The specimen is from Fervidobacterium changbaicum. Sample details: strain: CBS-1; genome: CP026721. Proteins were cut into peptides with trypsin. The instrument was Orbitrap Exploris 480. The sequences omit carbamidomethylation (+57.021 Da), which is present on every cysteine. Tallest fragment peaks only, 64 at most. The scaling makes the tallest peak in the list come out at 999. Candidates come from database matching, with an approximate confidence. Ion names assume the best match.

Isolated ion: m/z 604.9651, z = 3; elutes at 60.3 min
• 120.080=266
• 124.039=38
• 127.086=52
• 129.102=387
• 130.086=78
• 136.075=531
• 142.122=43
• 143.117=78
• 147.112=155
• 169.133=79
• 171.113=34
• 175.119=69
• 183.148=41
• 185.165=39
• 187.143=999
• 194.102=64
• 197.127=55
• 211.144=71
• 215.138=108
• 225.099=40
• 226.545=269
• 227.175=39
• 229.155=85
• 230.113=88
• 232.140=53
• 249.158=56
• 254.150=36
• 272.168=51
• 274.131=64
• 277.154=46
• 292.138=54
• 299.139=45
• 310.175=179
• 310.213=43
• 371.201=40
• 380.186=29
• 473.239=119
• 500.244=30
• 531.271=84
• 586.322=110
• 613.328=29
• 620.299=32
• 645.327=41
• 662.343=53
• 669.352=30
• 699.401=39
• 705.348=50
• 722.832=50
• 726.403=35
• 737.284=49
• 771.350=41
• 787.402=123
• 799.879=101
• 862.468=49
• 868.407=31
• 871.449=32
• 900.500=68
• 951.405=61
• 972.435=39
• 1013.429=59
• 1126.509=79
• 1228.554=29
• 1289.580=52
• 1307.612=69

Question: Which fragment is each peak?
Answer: {"147.112": "y1 +K", "310.175": "y2 +Y", "473.239": "y3 +Y", "586.322": "y4 +L", "699.401": "y5 +L", "862.468": "y6 +Y", "1307.612": "y10", "722.832": "y11++ +H", "799.879": "y13++ +GP", "215.138": "b2 +TI", "951.405": "b9", "129.102": "y1-H2O", "130.086": "y1-NH3", "197.127": "b2-H2O", "254.150": "b3-H2O", "187.143": "a2", "143.117": "int(IG-CO)", "171.113": "int(IG)", "225.099": "int(HS)", "227.175": "int(LL)", "249.158": "int(YL-CO)", "277.154": "int(YL)", "292.138": "int(GPH)", "136.075": "imm. Y"}

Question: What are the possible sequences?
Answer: TIGPHSQDDYLLYYK [99%]

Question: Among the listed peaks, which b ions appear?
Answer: b2 and b9.